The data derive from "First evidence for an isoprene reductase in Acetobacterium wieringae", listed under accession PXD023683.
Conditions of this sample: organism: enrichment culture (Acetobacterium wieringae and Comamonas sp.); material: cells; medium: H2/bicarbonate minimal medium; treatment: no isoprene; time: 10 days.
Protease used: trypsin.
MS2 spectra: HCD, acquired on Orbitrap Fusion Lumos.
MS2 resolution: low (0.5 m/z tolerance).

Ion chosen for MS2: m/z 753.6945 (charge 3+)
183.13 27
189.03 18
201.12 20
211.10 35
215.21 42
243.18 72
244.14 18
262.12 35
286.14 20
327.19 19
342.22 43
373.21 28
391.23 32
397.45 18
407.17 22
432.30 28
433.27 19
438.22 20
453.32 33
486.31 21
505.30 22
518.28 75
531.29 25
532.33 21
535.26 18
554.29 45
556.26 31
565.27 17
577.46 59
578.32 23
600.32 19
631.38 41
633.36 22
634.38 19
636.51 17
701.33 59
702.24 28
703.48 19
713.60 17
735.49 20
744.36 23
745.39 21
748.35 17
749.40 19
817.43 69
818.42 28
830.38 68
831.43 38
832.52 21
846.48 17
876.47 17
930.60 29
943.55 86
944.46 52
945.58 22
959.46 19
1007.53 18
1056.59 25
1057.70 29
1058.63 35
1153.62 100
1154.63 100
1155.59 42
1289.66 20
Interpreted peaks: y2 +DK 262.12, y3 +E 391.23, y4 +Y 554.29, y5 +F 701.33, y6 +E 830.38, y7 +I 943.55, y8 +L 1056.59, y9 +P 1153.62, y9++ 577.46, b2 +IE 243.18, b3 +V 342.22, b4 +Y 505.30, b5 +Q 633.36, b6 +D 748.35, b7 +Q 876.47, y3-H2O 373.21, a2 215.21, y15++ or b8-H2O 959.46, y5 M+1 702.24, y6 M+1 831.43, y7 M+1 944.46
Peptide call: IEVYQDQTEPLIEFYEDK 99%
PTMs: none; Theoretical neutral mass: 2258.0631 Da; Precursor mass error: -0.6 ppm; Share of listed intensity explained: 44%; Bonds covered: 14 of 17; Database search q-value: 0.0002